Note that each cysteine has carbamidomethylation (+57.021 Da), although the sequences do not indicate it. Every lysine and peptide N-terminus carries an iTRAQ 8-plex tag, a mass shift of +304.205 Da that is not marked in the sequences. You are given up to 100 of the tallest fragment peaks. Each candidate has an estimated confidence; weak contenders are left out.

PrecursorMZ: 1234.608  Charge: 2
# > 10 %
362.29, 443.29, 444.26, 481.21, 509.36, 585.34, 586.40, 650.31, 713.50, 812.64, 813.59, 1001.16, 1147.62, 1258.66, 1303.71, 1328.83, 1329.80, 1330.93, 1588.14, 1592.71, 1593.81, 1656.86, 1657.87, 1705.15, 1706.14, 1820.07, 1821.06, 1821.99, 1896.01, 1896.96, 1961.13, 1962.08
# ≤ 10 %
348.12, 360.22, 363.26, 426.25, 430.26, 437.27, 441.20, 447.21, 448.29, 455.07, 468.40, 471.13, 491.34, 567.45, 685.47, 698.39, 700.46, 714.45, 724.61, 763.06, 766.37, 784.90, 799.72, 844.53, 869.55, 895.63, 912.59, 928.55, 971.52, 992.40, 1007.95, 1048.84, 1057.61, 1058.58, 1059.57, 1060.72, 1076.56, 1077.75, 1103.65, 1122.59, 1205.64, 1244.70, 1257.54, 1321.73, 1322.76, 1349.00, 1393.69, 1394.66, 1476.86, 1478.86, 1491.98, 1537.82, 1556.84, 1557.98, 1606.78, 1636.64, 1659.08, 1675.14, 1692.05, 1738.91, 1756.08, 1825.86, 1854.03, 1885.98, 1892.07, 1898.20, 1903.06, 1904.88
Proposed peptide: GFGFVTYATVEEVDAAM[Oxidation]NAR (firm, 99%)
Elemental formula: C102[13C]7H166N27[15N]O35S
Matched intensity: 37%
Cleavages seen: 11 of 19
Annotated peaks: 360.22 = y3+, 992.40 = y9+, 1321.73 = y12+, 1656.86 = y15+, 1756.08 = y16+, 1903.06 = y17+, 362.29 = b1+, 509.36 = b2+, 713.50 = b4+, 812.64 = b5+, 1076.56 = b7+, 1147.62 = b8+, 1476.86 = b11+, 1705.15 = b13+, 1820.07 = b14+, 1103.65 = y10-H2O+, 1303.71 = y12-H2O+, 1537.82 = y14-H2O+, 1738.91 = y16-NH3+, 869.55 = y16-H2O++, 1885.98 = y17-NH3+, 491.34 = b2-H2O+, 895.63 = b6-H2O+, 1058.58 = b7-H2O+, 481.21 = a2+, 685.47 = a4+, 1048.84 = a7+, 363.26 = b1+ iso1, 714.45 = b4+ iso1, 813.59 = b5+ iso1, 1322.76 = y12+ iso1, 1706.14 = b13+ iso1, 1821.06 = b14+ iso1

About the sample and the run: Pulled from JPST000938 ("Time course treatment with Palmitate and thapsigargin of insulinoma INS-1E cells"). The sample under study is from Rattus rattus. Conditions of this sample: material: INS-1E insulinoma cells; strain: INS-1E. Proteins were cut into peptides with trypsin. Spectra were acquired by CID fragmentation; the instrument was LTQ Orbitrap Velos. MS2 resolution: low (0.5 m/z tolerance).